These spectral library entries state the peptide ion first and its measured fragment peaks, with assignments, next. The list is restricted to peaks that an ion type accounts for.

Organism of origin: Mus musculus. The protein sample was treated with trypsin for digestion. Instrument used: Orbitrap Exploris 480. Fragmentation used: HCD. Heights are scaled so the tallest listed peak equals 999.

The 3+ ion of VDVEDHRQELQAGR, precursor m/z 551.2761
175.119	117	y1
187.107	340	a2
215.104	222	b2
479.270	110	y8^2+
479.911	99	y12^3+
539.285	97	y9-NH3^2+
544.321	130	y5
547.794	999	y9^2+
605.308	207	y10^2+
661.322	82	y11-NH3^2+
669.826	389	y11^2+
710.856	71	b12^2+
719.362	665	y12^2+
767.874	106	y13-H2O^2+
768.357	231	y13-NH3^2+
776.877	896	y13^2+
Certainty: very strong